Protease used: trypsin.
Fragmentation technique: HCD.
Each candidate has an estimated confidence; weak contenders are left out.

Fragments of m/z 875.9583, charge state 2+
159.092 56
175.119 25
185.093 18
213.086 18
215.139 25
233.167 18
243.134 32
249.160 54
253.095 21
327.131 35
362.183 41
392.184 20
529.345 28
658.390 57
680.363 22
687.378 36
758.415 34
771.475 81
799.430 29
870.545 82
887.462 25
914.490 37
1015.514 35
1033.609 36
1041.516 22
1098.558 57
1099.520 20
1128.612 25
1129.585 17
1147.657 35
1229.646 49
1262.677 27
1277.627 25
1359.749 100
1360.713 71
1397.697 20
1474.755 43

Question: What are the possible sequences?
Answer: IYDPDNYVIELIQR
Estimated confidence: confident, 99%
Other possibilities: n/a

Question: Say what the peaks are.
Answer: {"175.119": "y(1)+", "185.093": "internal DP-CO", "213.086": "internal DP", "215.139": "internal IE-CO", "243.134": "internal IE", "249.160": "a(2)+", "327.131": "internal PDN", "392.184": "b(3)+", "529.345": "y(4)+", "658.390": "y(5)+", "680.363": "y(11)++", "771.475": "y(6)+", "870.545": "y(7)+", "1033.609": "y(8)+", "1147.657": "y(9)+", "1262.677": "y(10)+", "1359.749": "y(11)+", "1474.755": "y(12)+"}